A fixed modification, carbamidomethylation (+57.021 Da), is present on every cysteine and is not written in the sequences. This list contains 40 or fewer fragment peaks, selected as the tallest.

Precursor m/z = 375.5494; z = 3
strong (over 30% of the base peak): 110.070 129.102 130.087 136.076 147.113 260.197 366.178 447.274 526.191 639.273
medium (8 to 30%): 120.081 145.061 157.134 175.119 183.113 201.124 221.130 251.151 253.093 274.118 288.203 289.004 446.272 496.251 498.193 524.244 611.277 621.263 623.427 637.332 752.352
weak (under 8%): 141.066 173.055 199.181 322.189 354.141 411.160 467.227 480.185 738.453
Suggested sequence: IDGTDHLILK
Reliability: confident, 99%
Modifications: none
Monoisotopic mass: 1123.6237 Da
Error: +2.3 ppm
Bonds covered: 6 of 9
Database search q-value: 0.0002
Protein match: Co-chaperonin GroES (groES, S5ZRL7)
Residues: 70-79
Measured neutral mass: 1123.626 Da
Order not fixed by the main ion series: I1-T4
Peak identities: immonium H = 110.070; y1-18 = 129.102; y1-17 = 130.087; internal-DG-28 = 145.061; y1 = 147.113; internal-DG = 173.055; a2 = 201.124; internal-HL = 251.151; internal-DH = 253.093; y2 = 260.197; internal-TDH = 354.141; internal-DHL = 366.178; internal-GTDH = 411.160; internal-TDHL = 467.227; a6 = 611.277; b6-18 = 621.263; y5 = 623.427; b6 = 639.273; y6 = 738.453; b7 = 752.352

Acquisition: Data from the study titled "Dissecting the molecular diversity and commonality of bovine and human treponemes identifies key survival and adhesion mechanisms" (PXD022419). The sample: organism: Treponema pedis; material: cell pellet. Protein digestion was performed with trypsin. Mass spectrometer: Q Exactive.